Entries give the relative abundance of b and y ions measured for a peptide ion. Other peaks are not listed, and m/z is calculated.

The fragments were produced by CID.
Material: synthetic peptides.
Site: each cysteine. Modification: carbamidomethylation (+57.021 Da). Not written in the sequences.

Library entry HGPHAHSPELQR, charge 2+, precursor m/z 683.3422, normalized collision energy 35
292.140  0.010 (b3)
416.262  0.110 (y3)
429.199  0.030 (b4)
433.728  0.030 (y7²⁺)
469.246  0.030 (y8²⁺)
500.236  0.200 (b5)
537.776  0.120 (y9²⁺)
545.304  0.040 (y4)
586.302  1.000 (y10²⁺)
596.286  0.050 (b11²⁺)
614.813  0.840 (y11²⁺)
637.295  0.210 (b6)
642.357  0.320 (y5)
724.327  0.150 (b7)
729.389  0.430 (y6)
821.380  0.060 (b8)
866.448  0.620 (y7)
937.485  0.270 (y8)
950.423  0.120 (b9)
1063.507  0.010 (b10)
1074.544  0.070 (y9)
1171.597  0.210 (y10)
1191.565  0.050 (b11)

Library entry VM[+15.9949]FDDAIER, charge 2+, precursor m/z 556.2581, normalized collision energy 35
175.119  0.020 (y1)
247.111  0.200 (b2)
304.162  0.060 (y2)
394.180  0.050 (b3)
417.246  0.040 (y3)
488.283  0.080 (y4)
506.724  0.210 (y8²⁺)
509.206  0.040 (b4)
603.310  0.090 (y5)
624.233  0.030 (b5)
695.271  0.020 (b6)
718.337  0.140 (y6)
808.355  0.020 (b7)
865.405  1.000 (y7)
937.397  0.010 (b8)
1012.440  0.020 (y8)

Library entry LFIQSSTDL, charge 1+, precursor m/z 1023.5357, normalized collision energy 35
348.177  0.020 (y3)
374.244  0.040 (b3)
435.209  0.020 (y4)
502.302  0.200 (b4)
522.241  0.040 (y5)
589.334  0.180 (b5)
650.299  0.210 (y6)
676.366  0.110 (b6)
763.383  0.240 (y7)
777.414  0.150 (b7)
892.441  1.000 (b8)
910.452  0.030 (y8)

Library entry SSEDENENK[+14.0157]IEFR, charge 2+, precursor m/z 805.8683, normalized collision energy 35
304.114  0.040 (b3)
322.187  0.780 (y2)
410.737  0.080 (y6²⁺)
419.141  0.020 (b4)
451.230  0.290 (y3)
475.259  0.050 (y7²⁺)
532.280  0.340 (y8²⁺)
548.183  0.040 (b5)
564.314  0.210 (y4)
580.757  0.030 (b10²⁺)
596.801  1.000 (y9²⁺)
645.278  0.060 (b11²⁺)
654.315  0.480 (y10²⁺)
662.226  0.030 (b6)
706.425  0.110 (y5)
718.812  0.090 (b12²⁺)
762.352  0.170 (y12²⁺)
791.269  0.090 (b7)
820.468  0.300 (y6)
905.312  0.010 (b8)
949.510  0.110 (y7)
1047.422  0.060 (b9)
1063.553  0.210 (y8)
1160.507  0.200 (b10)
1192.596  0.040 (y9)
1289.549  0.660 (b11)
1307.623  0.050 (y10)
1436.618  0.120 (b12)

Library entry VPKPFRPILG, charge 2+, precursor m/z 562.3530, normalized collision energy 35
197.128  0.040 (b2)
325.223  0.120 (b3)
399.260  0.020 (y4)
400.245  0.050 (y7²⁺)
464.292  0.950 (y8²⁺)
468.295  0.080 (b8²⁺)
512.819  0.390 (y9²⁺)
524.837  0.180 (b9²⁺)
702.430  0.030 (y6)
725.446  0.030 (b6)
799.482  1.000 (y7)
927.577  0.120 (y8)
935.583  0.020 (b8)
1024.630  0.010 (y9)

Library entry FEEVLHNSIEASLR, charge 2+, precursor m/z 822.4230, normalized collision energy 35
277.118  0.100 (b2)
288.203  0.010 (y2)
375.235  0.030 (y3)
406.161  0.140 (b3)
446.272  0.150 (y4)
505.229  0.120 (b4)
513.770  0.170 (y9²⁺)
570.312  0.060 (y10²⁺)
575.315  0.150 (y5)
618.313  0.070 (b5)
619.846  0.140 (y11²⁺)
635.309  0.010 (b11²⁺)
684.367  0.280 (y12²⁺)
688.399  0.080 (y6)
748.889  0.060 (y13²⁺)
755.372  0.280 (b6)
775.431  0.290 (y7)
869.415  0.110 (b7)
889.474  0.680 (y8)
956.447  0.050 (b8)
1026.533  1.000 (y9)
1069.531  0.070 (b9)
1139.617  0.480 (y10)
1198.574  0.120 (b10)
1238.685  0.060 (y11)
1269.611  0.060 (b11)
1356.643  0.020 (b12)
1367.728  0.030 (y12)
1469.727  0.020 (b13)
1496.770  0.010 (y13)

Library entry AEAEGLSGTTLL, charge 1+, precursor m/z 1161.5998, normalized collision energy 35
571.272  0.051 (b6)
591.335  0.102 (y6)
658.304  0.085 (b7)
704.419  0.034 (y7)
715.326  0.068 (b8)
761.440  0.085 (y8)
816.373  0.169 (b9)
890.483  0.068 (y9)
917.421  0.339 (b10)
961.520  0.102 (y10)
1030.505  1.000 (b11)